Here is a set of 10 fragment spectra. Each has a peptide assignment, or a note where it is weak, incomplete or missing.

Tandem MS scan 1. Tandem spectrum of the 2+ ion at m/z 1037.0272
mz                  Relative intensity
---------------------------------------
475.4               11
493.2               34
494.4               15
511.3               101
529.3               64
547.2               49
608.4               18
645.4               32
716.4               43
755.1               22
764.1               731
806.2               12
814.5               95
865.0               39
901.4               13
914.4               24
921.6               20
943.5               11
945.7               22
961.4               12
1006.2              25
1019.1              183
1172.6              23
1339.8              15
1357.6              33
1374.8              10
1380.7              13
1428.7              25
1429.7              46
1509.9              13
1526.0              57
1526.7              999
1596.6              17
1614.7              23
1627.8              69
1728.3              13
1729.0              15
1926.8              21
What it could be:
1) SGSLTTPPC[Carbamidomethyl]TQNIAWNVVK: very high, 99%
Precursor error: +1.8 ppm
Observed mass: 2072.040 Da
Interpreted peaks: 645.4 y5, 716.4 y6, 943.5 y8, 1172.6 y10, 1429.7 y12, 1526.7 y13, 764.1 y13++, 1627.8 y14, 814.5 y14++, 865.0 y15++, 547.2 b6, 901.4 b9, 1357.6 b13, 1428.7 b14, 1614.7 b15, 1926.8 b18, 529.3 b6-H2O

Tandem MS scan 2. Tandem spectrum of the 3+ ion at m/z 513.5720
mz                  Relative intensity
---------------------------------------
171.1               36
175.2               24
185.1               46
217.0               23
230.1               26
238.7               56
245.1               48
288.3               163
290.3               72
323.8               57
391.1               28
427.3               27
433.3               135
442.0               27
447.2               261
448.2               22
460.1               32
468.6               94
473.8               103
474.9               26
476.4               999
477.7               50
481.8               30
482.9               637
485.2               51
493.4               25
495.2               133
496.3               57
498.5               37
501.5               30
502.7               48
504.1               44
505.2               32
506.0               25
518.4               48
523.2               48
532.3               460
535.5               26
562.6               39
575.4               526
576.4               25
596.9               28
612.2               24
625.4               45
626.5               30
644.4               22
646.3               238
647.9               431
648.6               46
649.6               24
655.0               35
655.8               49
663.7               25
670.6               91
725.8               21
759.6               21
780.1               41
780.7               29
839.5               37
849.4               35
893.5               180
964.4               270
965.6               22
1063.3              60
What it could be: unknown
Observed mass: 1537.694 Da

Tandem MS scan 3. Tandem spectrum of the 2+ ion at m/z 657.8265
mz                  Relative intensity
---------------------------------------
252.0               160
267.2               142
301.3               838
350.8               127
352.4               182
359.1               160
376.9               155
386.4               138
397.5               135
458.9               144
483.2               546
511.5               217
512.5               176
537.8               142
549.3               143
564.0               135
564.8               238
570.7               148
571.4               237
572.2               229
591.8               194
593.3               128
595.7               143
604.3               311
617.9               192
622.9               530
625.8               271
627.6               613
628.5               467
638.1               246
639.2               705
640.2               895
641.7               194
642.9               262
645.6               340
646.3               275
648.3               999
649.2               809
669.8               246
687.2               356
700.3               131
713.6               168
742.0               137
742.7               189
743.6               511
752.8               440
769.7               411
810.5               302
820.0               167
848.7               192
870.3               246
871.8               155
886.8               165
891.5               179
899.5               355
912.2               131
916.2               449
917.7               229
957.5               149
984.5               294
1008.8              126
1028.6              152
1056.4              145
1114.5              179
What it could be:
1) GLC[Carbamidomethyl]LQDGPQ[Deamidated]GIR: low, 55%
2) other: low, 45%
Observed mass: 1313.638 Da
Interpreted peaks: 571.4 y5, 743.6 y7, 984.5 y9, 687.2 b6

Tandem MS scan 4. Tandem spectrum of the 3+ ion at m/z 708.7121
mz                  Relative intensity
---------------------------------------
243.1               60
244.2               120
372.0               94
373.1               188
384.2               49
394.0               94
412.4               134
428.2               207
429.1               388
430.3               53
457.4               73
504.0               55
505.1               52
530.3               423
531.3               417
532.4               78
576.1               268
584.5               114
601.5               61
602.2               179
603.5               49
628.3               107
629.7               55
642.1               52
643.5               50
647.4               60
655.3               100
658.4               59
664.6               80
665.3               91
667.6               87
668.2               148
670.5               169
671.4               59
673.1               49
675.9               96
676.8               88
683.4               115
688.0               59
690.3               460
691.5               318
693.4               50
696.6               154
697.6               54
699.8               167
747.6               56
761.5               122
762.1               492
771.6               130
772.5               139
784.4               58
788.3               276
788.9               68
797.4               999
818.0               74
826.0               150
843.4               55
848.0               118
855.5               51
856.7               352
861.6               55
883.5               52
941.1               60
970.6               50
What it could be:
1) GGPTVVATTAAELIAAVAGN[Deamidated]DPK: high, 90%
Precursor error: +1.6 ppm
Observed mass: 2123.114 Da
Interpreted peaks: 244.2 y2, 602.2 y6, 772.5 y8, 843.4 y9, 856.7 y18++, 412.4 b5, 683.4 b8, 784.4 b9, 855.5 b10, 762.1 b17++, 797.4 b18++, 826.0 b19++, 883.5 b20++, 941.1 b21++, 848.0 y18-H2O++, 576.1 b13-H2O++

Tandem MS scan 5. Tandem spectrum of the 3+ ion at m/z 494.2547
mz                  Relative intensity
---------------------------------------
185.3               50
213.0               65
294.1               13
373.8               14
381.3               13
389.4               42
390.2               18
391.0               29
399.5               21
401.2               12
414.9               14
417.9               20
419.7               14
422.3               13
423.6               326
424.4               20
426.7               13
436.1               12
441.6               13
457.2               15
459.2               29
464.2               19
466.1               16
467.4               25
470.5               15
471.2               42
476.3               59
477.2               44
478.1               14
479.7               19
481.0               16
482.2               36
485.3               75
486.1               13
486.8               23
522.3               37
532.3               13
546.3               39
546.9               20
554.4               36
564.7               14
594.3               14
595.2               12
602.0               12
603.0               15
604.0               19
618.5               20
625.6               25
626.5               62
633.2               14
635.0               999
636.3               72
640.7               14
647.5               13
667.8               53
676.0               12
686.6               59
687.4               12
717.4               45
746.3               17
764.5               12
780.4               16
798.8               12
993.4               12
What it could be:
1) IVPPFYQM[Oxidation]VNQ[Deamidated]K: low, 45%
2) IVPPFYQM[Oxidation]VN[Deamidated]QK: very low, 35%
3) other: very low, 20%
The doubt is over which residue is modified.
Observed mass: 1479.742 Da
Interpreted peaks (best match): 636.3 y5, 635.0 y10++, 213.0 b2, 554.4 b5, 717.4 b6, 423.6 b7++, 546.3 b9++, 667.8 b11++, 471.2 y4-H2O, 389.4 b4-H2O, 185.3 a2

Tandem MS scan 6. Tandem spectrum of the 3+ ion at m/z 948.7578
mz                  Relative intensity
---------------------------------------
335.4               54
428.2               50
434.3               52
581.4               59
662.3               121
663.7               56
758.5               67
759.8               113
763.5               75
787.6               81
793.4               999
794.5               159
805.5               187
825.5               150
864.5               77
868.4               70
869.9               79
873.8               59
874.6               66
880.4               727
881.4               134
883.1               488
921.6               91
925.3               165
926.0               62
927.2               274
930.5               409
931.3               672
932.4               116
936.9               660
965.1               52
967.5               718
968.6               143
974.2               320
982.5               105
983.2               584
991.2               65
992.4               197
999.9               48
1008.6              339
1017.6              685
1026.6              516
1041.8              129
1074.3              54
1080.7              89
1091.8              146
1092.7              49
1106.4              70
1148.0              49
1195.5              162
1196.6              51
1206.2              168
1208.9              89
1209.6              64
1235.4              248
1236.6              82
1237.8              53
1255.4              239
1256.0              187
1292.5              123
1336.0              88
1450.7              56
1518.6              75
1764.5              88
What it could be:
1) AIGWSFTTQNEGPEMDISSPDFVC[Carbamidomethyl]R: very high, 99%
Precursor error: -0.5 ppm
Observed mass: 2843.252 Da
Interpreted peaks: 335.4 y2, 434.3 y3, 581.4 y4, 793.4 y6, 880.4 y7, 967.5 y8, 1080.7 y9, 1195.5 y10, 663.7 y11++, 805.5 y14++, 869.9 y15++, 927.2 y16++, 991.2 y17++, 1041.8 y18++, 1091.8 y19++, 1208.9 y21++, 428.2 b4, 662.3 b6, 763.5 b7, 864.5 b8, 992.4 b9, 1106.4 b10, 1235.4 b11, 1292.5 b12, 1518.6 b14, 759.8 b14++, 825.5 b15++, 883.1 b16++, 983.2 b18++, 1026.6 b19++, 1206.2 b22++, 1255.4 b23++, 1336.0 b24++, 873.8 b16-H2O++, 930.5 b17-H2O++, 974.2 b18-H2O++, 1017.6 b19-H2O++, 794.5 y6 M+1, 881.4 y7 M+1, 968.6 y8 M+1, 1196.6 y10 M+1, 1236.6 b11 M+1

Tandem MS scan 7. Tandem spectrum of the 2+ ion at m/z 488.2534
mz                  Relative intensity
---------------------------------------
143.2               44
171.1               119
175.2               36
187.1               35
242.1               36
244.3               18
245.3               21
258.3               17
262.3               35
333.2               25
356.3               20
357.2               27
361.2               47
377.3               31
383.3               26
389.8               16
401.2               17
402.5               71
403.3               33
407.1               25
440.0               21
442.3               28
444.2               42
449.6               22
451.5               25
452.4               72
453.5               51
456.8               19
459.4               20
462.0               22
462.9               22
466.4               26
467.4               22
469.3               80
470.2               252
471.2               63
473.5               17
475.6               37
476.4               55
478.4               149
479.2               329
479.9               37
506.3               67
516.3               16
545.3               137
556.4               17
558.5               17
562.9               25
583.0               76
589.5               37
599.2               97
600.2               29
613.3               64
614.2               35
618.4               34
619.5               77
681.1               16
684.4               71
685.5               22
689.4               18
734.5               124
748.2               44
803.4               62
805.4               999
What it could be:
1) AVADIETQ[Deamidated]K: high, 95%
Precursor error: +0.2 ppm
Observed mass: 974.492 Da
Interpreted peaks: 377.3 y3, 506.3 y4, 734.5 y6, 805.4 y7, 171.1 b2, 242.1 b3, 357.2 b4, 470.2 b5, 599.2 b6, 143.2 a2, 479.2 precursor-H2O++, 471.2 b5 M+1, 600.2 b6 M+1

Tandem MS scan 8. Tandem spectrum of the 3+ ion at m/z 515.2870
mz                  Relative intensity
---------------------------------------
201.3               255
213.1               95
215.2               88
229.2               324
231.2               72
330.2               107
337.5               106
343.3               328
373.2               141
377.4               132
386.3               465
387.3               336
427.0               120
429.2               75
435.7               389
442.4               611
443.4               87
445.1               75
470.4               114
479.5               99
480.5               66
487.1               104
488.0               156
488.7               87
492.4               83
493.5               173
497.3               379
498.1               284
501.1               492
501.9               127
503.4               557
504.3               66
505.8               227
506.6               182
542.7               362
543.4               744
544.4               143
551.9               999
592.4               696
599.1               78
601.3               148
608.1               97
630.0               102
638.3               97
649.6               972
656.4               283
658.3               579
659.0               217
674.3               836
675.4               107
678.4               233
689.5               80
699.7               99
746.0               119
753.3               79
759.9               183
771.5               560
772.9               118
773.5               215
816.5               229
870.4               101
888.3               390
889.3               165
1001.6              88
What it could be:
1) DITC[Propionamide]GIVDLTVPVK: high, 85%
2) other: very low, 15%
Precursor error: +4.2 ppm
Observed mass: 1542.839 Da
Interpreted peaks: 343.3 y3, 442.4 y4, 543.4 y5, 656.4 y6, 771.5 y7, 386.3 y7++, 608.1 y11++, 658.3 y12++, 229.2 b2, 330.2 b3, 674.3 b6, 773.5 b7, 888.3 b8, 445.1 b8++, 1001.6 b9, 501.1 b9++, 551.9 b10++, 601.3 b11++, 699.7 b13++, 377.4 y7-H2O++, 599.1 y11-H2O++, 592.4 b11-H2O++, 435.7 y8++ or b8-H2O++, 492.4 y9++ or b9-H2O++, 649.6 y12-H2O++ or b12++, 443.4 y4 M+1, 544.4 y5 M+1, 675.4 b6 M+1, 889.3 b8 M+1

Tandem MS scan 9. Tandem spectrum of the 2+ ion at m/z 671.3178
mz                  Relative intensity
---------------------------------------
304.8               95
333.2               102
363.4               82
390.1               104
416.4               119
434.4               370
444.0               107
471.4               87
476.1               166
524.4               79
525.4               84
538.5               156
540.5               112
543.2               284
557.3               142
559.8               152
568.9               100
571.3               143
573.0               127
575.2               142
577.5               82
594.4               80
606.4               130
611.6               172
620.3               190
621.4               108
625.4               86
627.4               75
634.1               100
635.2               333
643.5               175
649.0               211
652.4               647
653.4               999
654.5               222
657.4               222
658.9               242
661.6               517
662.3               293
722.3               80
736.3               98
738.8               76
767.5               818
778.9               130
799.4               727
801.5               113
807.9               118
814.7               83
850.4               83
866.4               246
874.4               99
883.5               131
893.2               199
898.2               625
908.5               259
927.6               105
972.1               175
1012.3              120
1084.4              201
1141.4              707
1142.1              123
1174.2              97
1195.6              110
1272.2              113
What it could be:
1) AEGW[Dioxidation]VFWTWK: moderate, 70%
2) AEGWVFW[Dioxidation]TWK: very low, 20%
The doubt is over which residue is modified.
Observed mass: 1340.621 Da
Interpreted peaks (best match): 333.2 y2, 434.4 y3, 620.3 y4, 767.5 y5, 866.4 y6, 1084.4 y7, 1141.4 y8, 571.3 y8++, 476.1 b4, 575.2 b5, 722.3 b6, 908.5 b7, 1195.6 b9, 557.3 b5-H2O, 662.3 precursor-H2O++

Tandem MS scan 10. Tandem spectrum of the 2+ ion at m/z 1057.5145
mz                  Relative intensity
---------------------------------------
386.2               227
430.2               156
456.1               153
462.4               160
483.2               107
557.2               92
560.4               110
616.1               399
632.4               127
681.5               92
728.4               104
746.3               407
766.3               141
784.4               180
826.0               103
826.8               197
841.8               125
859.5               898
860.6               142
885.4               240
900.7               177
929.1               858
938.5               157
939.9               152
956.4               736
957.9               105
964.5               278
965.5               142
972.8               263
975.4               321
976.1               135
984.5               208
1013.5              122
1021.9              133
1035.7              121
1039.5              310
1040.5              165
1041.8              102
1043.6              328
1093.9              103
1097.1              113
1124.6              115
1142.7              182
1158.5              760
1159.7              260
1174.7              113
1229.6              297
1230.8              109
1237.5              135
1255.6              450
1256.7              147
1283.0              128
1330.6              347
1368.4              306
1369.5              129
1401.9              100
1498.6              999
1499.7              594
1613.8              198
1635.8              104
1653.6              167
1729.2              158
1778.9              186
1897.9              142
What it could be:
1) DAAGADDPATADAIINAVE[Methyl]TAK: high, 85%
2) other: very low, 15%
Precursor error: -1.4 ppm
Observed mass: 2113.014 Da
Interpreted peaks: 462.4 y4, 632.4 y6, 746.3 y7, 859.5 y8, 972.8 y9, 1043.6 y10, 1158.5 y11, 1229.6 y12, 1330.6 y13, 1401.9 y14, 1498.6 y15, 1613.8 y16, 900.7 y18++, 929.1 y19++, 964.5 y20++, 386.2 b5, 616.1 b7, 784.4 b9, 885.4 b10, 956.4 b11, 1142.7 b13, 1255.6 b14, 1368.4 b15, 728.4 y7-H2O, 483.2 b6-H2O, 766.3 b9-H2O, 938.5 b11-H2O, 1124.6 b13-H2O, 1237.5 b14-H2O, 1635.8 b18-NH3, 1778.9 b19-NH3, 860.6 y8 M+1, 1256.7 b14 M+1, 1369.5 b15 M+1, 1499.7 y15 M+1

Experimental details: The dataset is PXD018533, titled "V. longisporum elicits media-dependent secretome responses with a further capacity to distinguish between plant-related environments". Sample organism: Verticillium longisporum. Supernatant proteins precipitated with TCA/acetone, separated by 12% SDS-PAGE, lanes cut into ten slices, in-gel trypsin digestion; C18 PepMap nano-LC with LTQ Velos Pro MS/MS; Proteome Discoverer Sequest/Mascot search, spectral counting. Sample conditions: strain: Vl43; material: culture supernatant (exoproteome); medium: simulated xylem medium; time: 4 days in test medium after 4 days pre-culture. Proteolysis was carried out with trypsin. Instrument: LTQ Orbitrap Velos (fragmentation by CID). Fragments were measured at unit resolution, so match them within 0.5 m/z.